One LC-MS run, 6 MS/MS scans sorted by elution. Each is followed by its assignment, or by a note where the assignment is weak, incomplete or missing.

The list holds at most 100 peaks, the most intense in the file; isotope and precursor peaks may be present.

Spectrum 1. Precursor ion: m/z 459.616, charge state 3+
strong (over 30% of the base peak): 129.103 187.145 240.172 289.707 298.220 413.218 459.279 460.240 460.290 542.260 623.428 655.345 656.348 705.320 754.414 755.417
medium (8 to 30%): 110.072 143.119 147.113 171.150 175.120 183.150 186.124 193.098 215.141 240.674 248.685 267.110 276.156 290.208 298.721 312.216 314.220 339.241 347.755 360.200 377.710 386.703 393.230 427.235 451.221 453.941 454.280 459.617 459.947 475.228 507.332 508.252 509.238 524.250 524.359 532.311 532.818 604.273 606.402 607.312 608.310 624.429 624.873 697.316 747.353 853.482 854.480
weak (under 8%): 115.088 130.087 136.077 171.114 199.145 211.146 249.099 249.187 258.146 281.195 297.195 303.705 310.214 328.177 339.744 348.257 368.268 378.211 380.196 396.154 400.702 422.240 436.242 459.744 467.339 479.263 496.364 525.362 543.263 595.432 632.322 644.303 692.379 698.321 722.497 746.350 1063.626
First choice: KGKPIVVLEHEK, high
Intensity explained: 46%
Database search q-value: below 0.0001
Peak identities: y(1) at 147.11; y(2) at 276.16; y(3) at 413.22; y(4) at 542.26; y(5) at 655.35; y(5)^2 at 328.18; y(6) at 754.41; y(6)^2 at 377.71; y(7) at 853.48; y(9) at 1063.63; y(9)^2 at 532.31; y(11)^2 at 624.87; b(2) at 186.12; b(3) at 314.22; b(5) at 524.36; b(6) at 623.43; b(6)^2 at 312.22; b(7) at 722.50; y(1)-H2O at 129.10; y(1)-NH3 at 130.09; y(2)-H2O at 258.15; y(4)-H2O at 524.25; b(3)-NH3 at 297.20; b(5)-NH3 at 507.33; b(6)-NH3 at 606.40; b(6)-NH3^2 at 303.71; a(5) at 496.36; a(6) at 595.43; precursor-NH3^3 at 453.94; precursor^3 at 459.62; internal-PIV at 310.21; internal-KPI at 339.24; internal-LEH at 380.20; internal-EHE at 396.15; internal-VLEH at 479.26; internal-LEHE at 509.24; imm(H) at 110.07; y(6)^2 13C at 378.21; precursor-NH3^3 13C at 454.28; precursor^3 13C at 459.95; b(5) 13C at 525.36; y(4) 13C at 543.26; b(6) 13C at 624.43; y(5) 13C at 656.35; y(6) 13C at 755.42; y(7) 13C at 854.48

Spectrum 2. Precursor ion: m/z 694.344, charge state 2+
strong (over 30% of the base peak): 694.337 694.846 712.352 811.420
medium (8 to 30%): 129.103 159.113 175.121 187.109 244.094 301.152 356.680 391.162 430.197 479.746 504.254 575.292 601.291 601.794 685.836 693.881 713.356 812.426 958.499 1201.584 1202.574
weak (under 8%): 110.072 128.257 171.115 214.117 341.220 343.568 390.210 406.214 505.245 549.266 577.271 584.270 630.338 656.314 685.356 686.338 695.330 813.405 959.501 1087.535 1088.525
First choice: SVNEFVHANSQR, high
Intensity explained: 61%
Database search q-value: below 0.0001
Peak identities: y(1) at 175.12; y(3) at 390.21; y(4) at 504.25; y(5) at 575.29; y(6) at 712.35; y(6)^2 at 356.68; y(7) at 811.42; y(7)^2 at 406.21; y(8) at 958.50; y(8)^2 at 479.75; y(9) at 1087.54; y(10) at 1201.58; y(10)^2 at 601.29; b(2) at 187.11; b(3) at 301.15; b(4) at 430.20; b(5) at 577.27; a(2) at 159.11; a(5) at 549.27; precursor-NH3^2 at 685.84; internal-NE at 244.09; internal-NEF at 391.16; imm(H) at 110.07; y(10)^2 13C at 601.79; precursor-NH3^2 13C at 686.34; y(6) 13C at 713.36; y(7) 13C at 812.43; y(8) 13C at 959.50

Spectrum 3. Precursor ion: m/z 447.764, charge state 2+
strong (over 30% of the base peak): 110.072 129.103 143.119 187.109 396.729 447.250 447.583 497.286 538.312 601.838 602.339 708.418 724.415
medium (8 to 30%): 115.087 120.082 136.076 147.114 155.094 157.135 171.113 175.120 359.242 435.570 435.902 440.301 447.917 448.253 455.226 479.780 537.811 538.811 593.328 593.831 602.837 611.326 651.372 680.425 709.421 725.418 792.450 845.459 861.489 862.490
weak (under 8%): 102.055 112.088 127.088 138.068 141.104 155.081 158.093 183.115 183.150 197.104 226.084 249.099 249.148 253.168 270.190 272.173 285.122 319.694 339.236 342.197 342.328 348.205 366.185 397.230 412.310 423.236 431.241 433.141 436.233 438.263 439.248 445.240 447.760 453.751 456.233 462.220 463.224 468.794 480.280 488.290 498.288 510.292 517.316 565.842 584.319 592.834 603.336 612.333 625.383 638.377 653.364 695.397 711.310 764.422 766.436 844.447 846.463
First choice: GLIRPGGGPA, fairly high
Intensity explained: 26%
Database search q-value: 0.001
Peak identities: y(2) at 187.11; y(6) at 455.23; y(7) at 611.33; y(8) at 724.42; b(2) at 171.11; b(4) at 440.30; b(8) at 708.42; a(2) at 143.12; a(8) at 680.43; precursor-NH3^2 at 439.25; imm(R-NH3) at 112.09; y(6) 13C at 456.23; y(7) 13C at 612.33; b(8) 13C at 709.42; y(8) 13C at 725.42

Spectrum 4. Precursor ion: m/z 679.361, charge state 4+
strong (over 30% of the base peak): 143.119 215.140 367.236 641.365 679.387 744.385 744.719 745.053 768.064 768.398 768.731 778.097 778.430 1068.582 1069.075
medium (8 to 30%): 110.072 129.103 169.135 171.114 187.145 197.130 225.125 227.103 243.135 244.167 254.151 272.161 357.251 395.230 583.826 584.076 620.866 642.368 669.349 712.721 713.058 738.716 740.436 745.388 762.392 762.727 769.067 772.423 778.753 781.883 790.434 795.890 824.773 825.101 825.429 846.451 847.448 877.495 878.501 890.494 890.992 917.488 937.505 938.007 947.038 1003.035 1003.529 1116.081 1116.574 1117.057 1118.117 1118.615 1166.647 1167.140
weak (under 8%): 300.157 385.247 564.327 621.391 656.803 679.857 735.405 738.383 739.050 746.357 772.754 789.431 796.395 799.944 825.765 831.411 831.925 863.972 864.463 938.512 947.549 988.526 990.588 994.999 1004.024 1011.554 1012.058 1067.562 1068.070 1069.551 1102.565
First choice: ELGIAPEMFEKNDIHIHVPAGATPK, high
Intensity explained: 48%
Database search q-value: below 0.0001
Peak identities: y(2) at 244.17; y(7) at 641.37; y(8) at 740.44; y(9) at 877.50; y(10) at 990.59; y(11)^2 at 564.33; y(12)^2 at 620.87; y(14)^2 at 735.41; y(16)^2 at 863.97; y(17)^2 at 937.51; y(18)^2 at 1003.04; y(19)^2 at 1067.56; y(20)^2 at 1116.08; y(20)^3 at 744.39; y(21)^3 at 768.06; y(23)^3 at 824.77; b(2) at 243.14; b(3) at 300.16; y(1)-H2O at 129.10; y(15)-H2O^2 at 790.43; b(2)-H2O at 225.13; b(4)-H2O at 395.23; a(2) at 215.14; a(3) at 272.16; imm(H) at 110.07; y(7) 13C at 642.37; y(20)^3 13C at 744.72; y(20)^3 13C2 at 745.05; y(20)^3 13C3 at 745.39; y(21)^3 13C at 768.40; y(21)^3 13C2 at 768.73; y(21)^3 13C3 at 769.07; y(23)^3 13C at 825.10; y(23)^3 13C2 at 825.43; y(23)^3 13C3 at 825.77; y(9) 13C at 878.50; y(17)^2 13C at 938.01; y(17)^2 13C2 at 938.51; y(18)^2 13C at 1003.53; y(18)^2 13C2 at 1004.02; y(19)^2 13C at 1068.07; y(20)^2 13C at 1116.57

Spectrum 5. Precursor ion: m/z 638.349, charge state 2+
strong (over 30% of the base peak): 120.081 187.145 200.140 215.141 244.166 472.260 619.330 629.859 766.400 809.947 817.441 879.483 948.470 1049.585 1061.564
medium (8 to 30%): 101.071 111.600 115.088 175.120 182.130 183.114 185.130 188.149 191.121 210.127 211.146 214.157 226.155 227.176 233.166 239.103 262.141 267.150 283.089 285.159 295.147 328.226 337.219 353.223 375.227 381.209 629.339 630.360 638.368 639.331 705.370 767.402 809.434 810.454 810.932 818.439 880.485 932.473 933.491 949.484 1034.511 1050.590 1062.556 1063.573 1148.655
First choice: TLLMELAELDK, high
Intensity explained: 24%
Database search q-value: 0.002
Peak identities: y(2) at 262.14; y(3) at 375.23; y(7) at 817.44; y(8) at 948.47; y(9) at 1061.56; b(2) at 215.14; b(3) at 328.23; a(2) at 187.15; precursor-H2O^2 at 629.34; a(2) 13C at 188.15; y(7) 13C at 818.44
Another precursor seems to contribute: QVGLIFFPMPK/2 at m/z 638.87, with y(2) at 244.17; b(3) at 285.16; y(4) at 472.26; y(5) at 619.33; y(6) at 766.40; y(7) at 879.48

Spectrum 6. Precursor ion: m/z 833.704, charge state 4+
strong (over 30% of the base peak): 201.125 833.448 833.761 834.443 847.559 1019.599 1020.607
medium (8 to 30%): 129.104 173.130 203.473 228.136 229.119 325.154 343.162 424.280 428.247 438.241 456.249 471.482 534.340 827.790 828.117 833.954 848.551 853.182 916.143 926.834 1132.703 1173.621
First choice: EVNLVTEGEETELDKSVVEVIGDPLVHLIR, low
Peak identities: y(7) at 847.56; y(7)^2 at 424.28; y(9) at 1019.60; y(10) at 1132.70; b(2) at 229.12; b(3) at 343.16; b(4) at 456.25; b(3)-H2O at 325.15; b(4)-H2O at 438.24; a(2) at 201.13; internal-NL at 228.14; y(9) 13C at 1020.61

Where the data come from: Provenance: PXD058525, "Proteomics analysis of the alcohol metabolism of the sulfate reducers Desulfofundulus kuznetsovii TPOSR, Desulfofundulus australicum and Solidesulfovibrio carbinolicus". Conditions of this sample: material: cells; genotype: wild type; treatment: electron donor: methanol; dose: 20 mM; medium: sulfate basal medium with cobalt and vitamin B12; time: mid-exponential phase. Digestion protease: trypsin. Run on Orbitrap Exploris 480, fragmented with HCD.